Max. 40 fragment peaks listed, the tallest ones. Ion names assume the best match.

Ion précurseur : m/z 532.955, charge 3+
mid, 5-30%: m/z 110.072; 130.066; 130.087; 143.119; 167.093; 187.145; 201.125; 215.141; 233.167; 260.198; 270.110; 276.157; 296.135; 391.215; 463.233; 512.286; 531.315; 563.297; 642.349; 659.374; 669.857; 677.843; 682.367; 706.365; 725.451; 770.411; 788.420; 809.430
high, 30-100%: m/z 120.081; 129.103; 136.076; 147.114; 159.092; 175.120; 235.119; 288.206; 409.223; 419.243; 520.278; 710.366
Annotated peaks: y1 +K at 147.114; y2 +L at 260.198; y5 +AEA at 531.315; y6 +Q at 659.374; y7 +E at 788.420; b2 +TH(+57.02) at 296.135; b3 +L at 409.223; b5 +PG at 563.297; b6 +F at 710.366; b7 +V at 809.430; y1-H2O at 129.103; y1-NH3 at 130.087; y6-NH3 at 642.349; y7-H2O at 770.411; b3-H2O at 391.215; a6 at 682.367; imm(H) at 110.072; imm(F) at 120.081
Call: TH(+57.02)LPGFVEQAEALK (45%); alternatively (+57.02)-THLPGFVEQAEALK (30%); alternatively something unlisted (25%)
The site of the modification is ambiguous.
Neutral mass: 1595.843 Da

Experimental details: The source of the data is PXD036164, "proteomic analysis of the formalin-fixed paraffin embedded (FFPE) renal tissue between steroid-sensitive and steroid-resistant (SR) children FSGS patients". Species of origin: Homo sapiens. Experimental condition: material: kidney biopsy, formalin-fixed paraffin-embedded; clinical group: focal segmental glomerulosclerosis (children). Cleaved with trypsin. Fragment spectra were generated by HCD and measured on Q Exactive HF.